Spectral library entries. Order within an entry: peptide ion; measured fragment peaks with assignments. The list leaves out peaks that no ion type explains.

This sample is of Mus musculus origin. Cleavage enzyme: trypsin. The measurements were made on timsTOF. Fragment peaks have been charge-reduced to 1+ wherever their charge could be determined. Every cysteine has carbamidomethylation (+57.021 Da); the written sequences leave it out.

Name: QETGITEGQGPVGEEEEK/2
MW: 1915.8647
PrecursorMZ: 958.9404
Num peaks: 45
147.113 10 y1
213.087 11 int(ET-H2O)
230.113 19 a2
231.097 9 int(ET)
240.098 13 b2-H2O
241.082 12 b2-NH3
254.150 6 int(GPV)
258.108 32 b2
258.144 12 y2-H2O
272.161 7 int(TGI)
276.155 14 y2
341.146 10 b3-H2O
342.128 11 b3-NH3
359.156 11 b3
373.208 7 int(TGIT)
383.192 6 int(PVGE)
387.187 12 y3-H2O
398.168 13 b4-H2O
399.150 47 b4-NH3
405.197 9 y3
416.178 19 b4
501.265 13 a5
511.251 10 b5-H2O
512.236 17 b5-NH3
529.261 13 b5
534.240 22 y4
612.296 6 b6-H2O
613.282 20 b6-NH3
663.285 8 y5
720.304 67 y6
741.343 7 b7-H2O
916.426 37 y8
926.426 5 b9-H2O
955.434 7 y9-H2O
973.448 98 y9
984.431 6 b10-NH3
1084.482 10 y10-NH3
1141.503 5 y11-NH3
1158.527 87 y11
1269.560 13 y12-H2O
1287.570 42 y12
1370.607 11 y13-H2O
1388.619 100 y13
1558.724 23 y15
1659.767 30 y16
Certainty: 99%

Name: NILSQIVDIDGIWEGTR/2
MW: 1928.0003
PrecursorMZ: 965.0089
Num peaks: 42
159.091 3 imm W
175.119 8 y1
183.112 10 int(LS-H2O)
200.139 82 a2
201.123 8 int(LS)
214.155 3 int(QI-CO)
216.097 13 int(SQ)
227.175 3 int(IL)
228.134 75 b2
242.149 5 int(QI)
286.139 4 int(IDG)
311.170 10 int(LSQ-H2O)
313.222 4 a3
323.206 4 b3-H2O
324.188 7 b3-NH3
329.181 21 int(LSQ)
333.187 21 y3
341.218 45 b3
410.239 7 b4-H2O
411.221 3 b4-NH3
428.250 13 b4
442.266 6 int(ILSQ)
462.231 8 y4
538.296 10 b5-H2O
539.283 7 b5-NH3
556.308 15 b5
648.308 29 y5
652.366 7 b6-NH3
669.392 14 b6
761.400 3 y6
818.413 69 y7
933.440 43 y8
1046.524 37 y9
1143.534 4 y10-H2O
1161.551 68 y10
1260.619 100 y11
1373.703 47 y12
1483.755 4 y13-H2O
1484.736 9 y13-NH3
1501.763 17 y13
1588.794 54 y14
1701.879 18 y15
Certainty: 99%

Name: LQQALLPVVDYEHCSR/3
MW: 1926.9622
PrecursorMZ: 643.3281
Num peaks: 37
136.076 6 imm Y
157.134 20 int(AL-CO)
169.134 14 int(PV-CO)
172.108 4 int(QA-CO)
175.119 5 y1
183.149 2 int(LP-CO)
185.128 16 int(AL)
197.128 13 int(PV)
199.181 4 int(LL-CO)
200.103 10 int(QA)
211.144 3 int(LP)
214.155 2 a2
225.123 10 b2-NH3
227.175 2 int(LL)
242.150 22 b2
257.124 3 int(QQ)
296.196 4 int(PVV)
298.212 3 int(ALL)
313.187 26 int(QAL)
370.209 4 b3
411.223 5 int(PVVD)
422.181 4 y3
424.219 5 b4-NH3
426.272 2 int(QALL)
441.246 3 b4
536.318 2 b5-H2O
537.307 2 b5-NH3
554.329 2 b5
559.240 13 y4
687.824 5 y11(2+)
688.282 7 y5
851.344 17 y6
966.372 22 y7
1065.441 30 y8
1164.510 8 y9
1261.562 100 y10
1374.649 5 y11
Certainty: 99%

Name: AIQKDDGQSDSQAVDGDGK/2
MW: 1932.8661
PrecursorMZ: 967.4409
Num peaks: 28
147.113 10 y1
157.133 58 a2
185.128 45 b2
186.087 25 int(GQ)
186.124 9 y2-H2O
204.134 100 y2
257.161 34 int(QK)
301.152 6 y3-H2O
313.187 43 b3
319.160 17 y3
376.183 77 y4
491.209 82 y5
556.310 32 b5
590.281 28 y6
661.317 18 y7
671.336 24 b6
811.355 23 y16(2+)
866.378 9 y17-H2O(2+)
876.407 38 y9
1058.478 18 b10
1078.472 16 y11
1263.546 49 y13
1378.576 43 y14
1443.677 11 b14
1493.612 65 y15
1558.694 16 b15
1621.704 19 y16
1732.722 40 y17-NH3
Certainty: 99%